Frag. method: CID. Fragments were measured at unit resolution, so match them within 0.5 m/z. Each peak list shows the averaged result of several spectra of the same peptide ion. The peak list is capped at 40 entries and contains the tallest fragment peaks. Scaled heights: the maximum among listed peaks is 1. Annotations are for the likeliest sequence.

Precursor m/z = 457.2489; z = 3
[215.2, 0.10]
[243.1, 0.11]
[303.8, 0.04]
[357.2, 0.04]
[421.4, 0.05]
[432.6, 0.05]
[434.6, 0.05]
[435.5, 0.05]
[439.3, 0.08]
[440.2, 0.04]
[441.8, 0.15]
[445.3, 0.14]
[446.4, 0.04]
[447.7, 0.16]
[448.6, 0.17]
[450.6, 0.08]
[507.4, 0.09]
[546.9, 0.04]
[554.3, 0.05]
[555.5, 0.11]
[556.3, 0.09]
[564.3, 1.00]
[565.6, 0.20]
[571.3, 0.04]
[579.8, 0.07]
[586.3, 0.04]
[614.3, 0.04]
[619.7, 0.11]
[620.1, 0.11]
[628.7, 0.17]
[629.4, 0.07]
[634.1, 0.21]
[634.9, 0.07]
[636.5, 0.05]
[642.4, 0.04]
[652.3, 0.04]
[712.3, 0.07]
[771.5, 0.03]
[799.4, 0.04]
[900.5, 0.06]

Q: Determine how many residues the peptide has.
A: Residue count: 12.

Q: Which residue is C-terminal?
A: Lysine, symbol K.

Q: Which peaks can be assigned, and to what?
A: y5 571.3, y7 +TV 771.5, y8 +E 900.5, y8 2+ 450.6, y9 2+ +I 507.4, y10 2+ +N 564.3, y11 2+ +E 628.7, b2 +LE 243.1, b3 +N 357.2, b7 799.4, y5-NH3 554.3, y8-H2O 2+ 441.8, y10-H2O 2+ 555.5, y11-H2O 2+ 620.1, a2 215.2

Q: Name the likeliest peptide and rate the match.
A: LENIETVHSISK
Estimated probability: 99%

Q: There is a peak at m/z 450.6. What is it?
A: For m/z 450.6, the assignment is y8 2+: the last 8 residues (ETVHSISK), charge 2+.

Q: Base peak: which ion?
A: m/z 564.3 corresponds to y10 2+, i.e. the last 10 residues (NIETVHSISK), charge 2+.

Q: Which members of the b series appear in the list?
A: b2, b3 and b7.

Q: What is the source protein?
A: Conserved oligomeric Golgi complex subunit 3 (cog3, Q9Y7Z4), residues 30 to 41.